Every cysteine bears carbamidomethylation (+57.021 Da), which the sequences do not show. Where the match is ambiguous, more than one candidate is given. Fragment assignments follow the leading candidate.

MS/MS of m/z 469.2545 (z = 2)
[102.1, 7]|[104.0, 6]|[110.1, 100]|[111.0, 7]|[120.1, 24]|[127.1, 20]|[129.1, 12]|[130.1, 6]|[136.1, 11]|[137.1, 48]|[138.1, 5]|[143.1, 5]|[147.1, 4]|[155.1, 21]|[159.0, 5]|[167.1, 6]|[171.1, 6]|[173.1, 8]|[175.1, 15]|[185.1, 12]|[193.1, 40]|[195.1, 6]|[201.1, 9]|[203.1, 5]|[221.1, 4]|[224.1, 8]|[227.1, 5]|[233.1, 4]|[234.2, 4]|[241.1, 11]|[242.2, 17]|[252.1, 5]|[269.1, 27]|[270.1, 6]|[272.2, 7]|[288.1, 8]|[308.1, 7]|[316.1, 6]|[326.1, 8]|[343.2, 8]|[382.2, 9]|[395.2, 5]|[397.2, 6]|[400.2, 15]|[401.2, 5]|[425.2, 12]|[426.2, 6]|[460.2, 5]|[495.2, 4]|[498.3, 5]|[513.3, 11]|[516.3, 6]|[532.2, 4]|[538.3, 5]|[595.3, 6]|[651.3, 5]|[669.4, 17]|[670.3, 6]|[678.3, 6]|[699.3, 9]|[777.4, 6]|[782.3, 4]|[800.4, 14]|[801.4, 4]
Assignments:
155.1: y1 +K[+8.0142]
242.2: y2 +S
343.2: y3 +T
400.2: y4 +G
513.3: y5 +L
669.4: y7 +GV
800.4: y8 +M
269.1: b2 +HM
326.1: b3 +G
425.2: b4 +V
538.3: b5 +L
137.1: y1-H2O
224.1: y2-H2O
382.2: y4-H2O
495.2: y5-H2O
651.3: y7-H2O
782.3: y8-H2O
308.1: b3-H2O
678.3: b7-H2O
241.1: a2
397.2: a4
104.0: M immonium
401.2: y4 iso1
670.3: y7 iso1
801.4: y8 iso1
Proposed sequence: HMGVLGTSK[+8.0142] 0.99
Modifications: a heavy SILAC label on K9; Monoisotopic mass: 936.4942 Da; Intensity explained: 41%; From protein: Phosphorylase b kinase regulatory subunit alpha, skeletal muscle isoform (PHKA1, P46020); Species: Homo sapiens; Observed mass: 936.494 Da; Stretches of unproven order: none

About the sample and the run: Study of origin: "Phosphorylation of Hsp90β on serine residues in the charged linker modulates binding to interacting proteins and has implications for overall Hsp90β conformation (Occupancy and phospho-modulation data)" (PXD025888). The sample material stems from Homo sapiens. These spectra were measured on Orbitrap Fusion. Fragment m/z values are accurate only to about 0.5.